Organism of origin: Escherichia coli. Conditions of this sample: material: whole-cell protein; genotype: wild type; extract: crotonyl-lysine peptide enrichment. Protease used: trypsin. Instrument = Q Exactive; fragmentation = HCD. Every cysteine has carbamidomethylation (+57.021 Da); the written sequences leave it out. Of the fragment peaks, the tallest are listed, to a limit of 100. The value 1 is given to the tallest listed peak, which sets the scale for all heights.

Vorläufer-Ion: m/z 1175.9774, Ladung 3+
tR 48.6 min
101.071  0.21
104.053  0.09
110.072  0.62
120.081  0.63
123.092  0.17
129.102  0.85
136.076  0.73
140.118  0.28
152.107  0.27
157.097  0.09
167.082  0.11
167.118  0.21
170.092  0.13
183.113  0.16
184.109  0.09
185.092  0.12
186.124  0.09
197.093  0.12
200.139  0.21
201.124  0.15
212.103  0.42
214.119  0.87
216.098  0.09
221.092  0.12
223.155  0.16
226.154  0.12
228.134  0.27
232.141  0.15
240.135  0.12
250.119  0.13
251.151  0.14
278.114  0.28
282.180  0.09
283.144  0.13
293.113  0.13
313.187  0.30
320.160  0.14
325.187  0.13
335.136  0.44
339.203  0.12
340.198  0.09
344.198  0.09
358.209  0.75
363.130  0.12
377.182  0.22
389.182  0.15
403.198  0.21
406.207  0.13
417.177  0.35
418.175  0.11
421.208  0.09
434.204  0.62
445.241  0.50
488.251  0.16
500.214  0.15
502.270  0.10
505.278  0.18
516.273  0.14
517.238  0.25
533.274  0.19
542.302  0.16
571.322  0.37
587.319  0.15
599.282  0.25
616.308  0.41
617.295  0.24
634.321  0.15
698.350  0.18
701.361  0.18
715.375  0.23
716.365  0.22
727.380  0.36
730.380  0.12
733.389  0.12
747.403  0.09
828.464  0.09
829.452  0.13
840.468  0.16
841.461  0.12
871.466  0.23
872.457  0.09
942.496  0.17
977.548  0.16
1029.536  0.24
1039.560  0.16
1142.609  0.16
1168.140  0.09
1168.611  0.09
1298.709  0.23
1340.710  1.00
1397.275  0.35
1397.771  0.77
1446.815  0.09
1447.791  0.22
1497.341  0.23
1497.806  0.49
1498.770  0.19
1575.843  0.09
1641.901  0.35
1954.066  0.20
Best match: VNYGVTVLPTFK(+68.03)GQPSKPFVGVLSAGINAASPNK
Confidence: 95%
Competing matches: none in contention
Modified residues: crotonylation on K12; Calculated monoisotopic mass: 3524.9031 Da; Matched intensity: 72%; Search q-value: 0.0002; From protein: Maltose/maltodextrin-binding periplasmic protein (malE, P0AEY0); Taxon: Escherichia coli; Neutral mass: 3524.910 Da
Identified fragments:
m/z 358.209: y3 +PNK
m/z 445.241: y4 +S
m/z 516.273: y5 +A
m/z 587.319: y6 +A
m/z 701.361: y7 +N
m/z 871.466: y9 +GI
m/z 942.496: y10 +A
m/z 1029.536: y11 +S
m/z 1142.609: y12 +L
m/z 1298.709: y14 +GV
m/z 1397.771: y15 +V
m/z 1641.901: y17 +PF
m/z 1954.066: y20 +PSK
m/z 977.548: y20 2+
m/z 1168.140: y23 2+ +K(+68.03)GQ
m/z 1340.710: y26 2+ +PTF
m/z 1397.275: y27 2+ +L
m/z 1446.815: y28 2+ +V
m/z 1497.341: y29 2+ +T
m/z 214.119: b2 +VN
m/z 377.182: b3 +Y
m/z 434.204: b4 +G
m/z 533.274: b5 +V
m/z 634.321: b6 +T
m/z 733.389: b7 +V
m/z 129.102: y1-H2O
m/z 340.198: y3-H2O
m/z 197.093: b2-NH3
m/z 417.177: b4-NH3
m/z 616.308: b6-H2O
m/z 617.295: b6-NH3
m/z 715.375: b7-H2O
m/z 716.365: b7-NH3
m/z 828.464: b8-H2O
m/z 829.452: b8-NH3
m/z 1575.843: b31-H2O 2+
m/z 186.124: a2
m/z 406.207: a4
m/z 505.278: a5
m/z 157.097: internal GV
m/z 167.082: internal PS-H2O
m/z 183.113: internal VT-H2O
m/z 184.109: internal PN-CO
m/z 185.092: internal PS
m/z 200.139: internal IN-CO
m/z 201.124: internal VT
m/z 212.103: internal PN
m/z 216.098: internal SAG
m/z 221.092: internal YG
m/z 226.154: internal KP
m/z 228.134: internal IN
m/z 250.119: internal NY-CO
m/z 278.114: internal NY
m/z 313.187: internal PSK
m/z 320.160: internal YGV
m/z 335.136: internal NYG
m/z 344.198: internal FK(+68.03)
m/z 421.208: internal YGVT
m/z 502.270: internal TFK(+68.03)G
m/z 542.302: internal PTFK(+68.03)
m/z 727.380: internal PTFK(+68.03)GQ
m/z 101.071: Q immonium
m/z 120.081: F immonium
m/z 136.076: Y immonium